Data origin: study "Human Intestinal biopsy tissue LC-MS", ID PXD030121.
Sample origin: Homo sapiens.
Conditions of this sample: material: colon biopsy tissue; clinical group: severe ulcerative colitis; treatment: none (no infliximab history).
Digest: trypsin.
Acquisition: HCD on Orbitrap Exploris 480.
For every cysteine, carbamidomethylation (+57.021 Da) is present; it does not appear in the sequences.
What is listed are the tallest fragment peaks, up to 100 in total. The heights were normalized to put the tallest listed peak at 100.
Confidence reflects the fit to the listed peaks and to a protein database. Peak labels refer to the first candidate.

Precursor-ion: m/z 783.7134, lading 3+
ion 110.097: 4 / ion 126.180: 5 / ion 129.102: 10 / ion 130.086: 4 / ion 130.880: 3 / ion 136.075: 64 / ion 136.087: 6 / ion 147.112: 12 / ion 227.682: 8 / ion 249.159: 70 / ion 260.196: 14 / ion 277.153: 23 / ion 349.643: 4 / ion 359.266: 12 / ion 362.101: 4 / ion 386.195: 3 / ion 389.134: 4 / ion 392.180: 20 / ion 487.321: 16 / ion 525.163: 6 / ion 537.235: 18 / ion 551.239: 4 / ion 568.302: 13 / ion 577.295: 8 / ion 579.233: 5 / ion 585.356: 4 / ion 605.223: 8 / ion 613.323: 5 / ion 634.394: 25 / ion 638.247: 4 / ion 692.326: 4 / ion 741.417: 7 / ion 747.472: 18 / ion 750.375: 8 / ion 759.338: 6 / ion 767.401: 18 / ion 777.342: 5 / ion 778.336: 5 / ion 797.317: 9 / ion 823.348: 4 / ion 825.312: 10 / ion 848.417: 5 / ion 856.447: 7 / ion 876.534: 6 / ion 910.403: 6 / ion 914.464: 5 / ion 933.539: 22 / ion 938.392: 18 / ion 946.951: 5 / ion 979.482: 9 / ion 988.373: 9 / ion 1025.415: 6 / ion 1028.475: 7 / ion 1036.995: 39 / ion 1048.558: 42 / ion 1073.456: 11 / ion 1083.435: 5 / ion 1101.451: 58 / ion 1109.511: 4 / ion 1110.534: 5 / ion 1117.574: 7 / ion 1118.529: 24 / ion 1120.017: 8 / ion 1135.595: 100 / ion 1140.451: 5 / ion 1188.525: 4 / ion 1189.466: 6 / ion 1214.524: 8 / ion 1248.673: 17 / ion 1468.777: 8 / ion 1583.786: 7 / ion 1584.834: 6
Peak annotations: y1-H2O 129.102, y1-NH3 130.086, imm Y 136.075, y1 147.112, a2 249.159, y2 260.196, b2 277.153, y3 359.266, int DMD 362.101, b3 392.180, y4 487.321, int YDMD 525.163, b9(2+) 551.239, y10(2+) 568.302, y5 634.394, b5 638.247, y6 747.472, y15(2+) 856.447, y8 933.539, b8 938.392, y17(2+) 979.482, y18-NH3(2+) 1028.475, y18(2+) 1036.995, y9 1048.558, a9 1073.456, b9-H2O 1083.435, b9 1101.451, y19-H2O(2+) 1109.511, y10-H2O 1117.574, y19(2+) 1118.529, y10 1135.595, b10 1214.524, y11 1248.673, y13 1468.777, y14 1583.786
Putative IDs:
1) IYDMDKDGYISN[+0.9840]GELFQVLK (confident)
Calculated mass: 2348.1246 Da | Precursor mass error: -2.7 ppm | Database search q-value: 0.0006